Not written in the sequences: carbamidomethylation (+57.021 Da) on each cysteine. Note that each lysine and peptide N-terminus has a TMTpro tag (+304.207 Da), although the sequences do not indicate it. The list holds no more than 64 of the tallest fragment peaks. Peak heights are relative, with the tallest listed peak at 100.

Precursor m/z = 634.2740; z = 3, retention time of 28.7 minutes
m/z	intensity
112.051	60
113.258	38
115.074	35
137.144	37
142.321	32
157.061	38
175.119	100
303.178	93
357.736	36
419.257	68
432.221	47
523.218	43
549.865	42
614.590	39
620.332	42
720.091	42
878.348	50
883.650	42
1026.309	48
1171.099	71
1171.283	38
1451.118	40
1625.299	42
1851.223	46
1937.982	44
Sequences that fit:
- NSNSNSDSDEDEQR - very likely, 90%
Modified residues: only the fixed ones
Elemental formula: C65[13C]7H114N22[15N]2O36
Calculated monoisotopic mass: 1899.8003 Da
Precursor error: -0.1 ppm
Share of listed intensity explained: 33%
Cleavages seen: 6 of 13
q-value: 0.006
Neutral mass: 1899.800 Da
Stretches of unproven order: S2-N3, S4-D7, S8-D11
Annotation:
175.12  y1+
303.18  y2+
419.26  b1+
432.22  y3+
620.33  b3+
878.35  y7+

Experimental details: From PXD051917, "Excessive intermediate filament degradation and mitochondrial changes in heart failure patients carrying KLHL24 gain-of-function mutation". The sample originates from Homo sapiens. Digestion was done with trypsin. Instrument: Orbitrap Exploris 480 (fragmentation by HCD).